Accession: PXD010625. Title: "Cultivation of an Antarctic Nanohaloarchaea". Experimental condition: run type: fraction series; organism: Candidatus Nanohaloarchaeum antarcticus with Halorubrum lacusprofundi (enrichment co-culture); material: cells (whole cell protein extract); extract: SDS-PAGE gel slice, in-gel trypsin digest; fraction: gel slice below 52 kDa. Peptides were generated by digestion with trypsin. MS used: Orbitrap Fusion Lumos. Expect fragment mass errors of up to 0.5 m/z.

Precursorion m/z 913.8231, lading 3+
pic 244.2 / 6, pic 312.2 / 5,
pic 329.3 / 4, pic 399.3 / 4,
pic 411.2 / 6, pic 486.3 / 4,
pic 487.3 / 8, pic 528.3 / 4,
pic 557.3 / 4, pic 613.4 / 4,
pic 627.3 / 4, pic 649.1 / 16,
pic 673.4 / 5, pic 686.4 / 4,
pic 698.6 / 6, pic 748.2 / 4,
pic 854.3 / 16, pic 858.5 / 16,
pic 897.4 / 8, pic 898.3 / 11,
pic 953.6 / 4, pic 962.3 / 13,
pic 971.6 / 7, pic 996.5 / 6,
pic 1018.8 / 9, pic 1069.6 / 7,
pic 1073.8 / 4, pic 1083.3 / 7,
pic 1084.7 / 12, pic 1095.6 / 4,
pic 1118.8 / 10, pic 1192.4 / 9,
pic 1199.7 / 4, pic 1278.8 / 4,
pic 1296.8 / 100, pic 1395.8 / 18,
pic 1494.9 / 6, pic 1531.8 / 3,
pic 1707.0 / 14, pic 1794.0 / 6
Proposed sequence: SVGLFAEIESPDVVPDLIGKADAQLR
ID confidence: 0.99
Molecular formula: C122H199N31O40 | Calculated monoisotopic mass: 2738.4491 Da | Matched intensity: 85% | Bonds covered: 18 of 25
Peaks accounted for:
mz,ion
487.3,y4
673.4,y6
858.5,y8
971.6,y9
1084.7,y10
1199.7,y11
1296.8,y12
649.1,y12^2+
1395.8,y13
698.6,y13^2+
1494.9,y14
748.2,y14^2+
1707.0,y16
854.3,y16^2+
1794.0,y17
897.4,y17^2+
962.3,y18^2+
1018.8,y19^2+
1083.3,y20^2+
1118.8,y21^2+
1192.4,y22^2+
244.2,b3
1069.6,b21^2+
399.3,y3-NH3
1278.8,y12-H2O
557.3,b6-H2O
686.4,b7-H2O
329.3,a4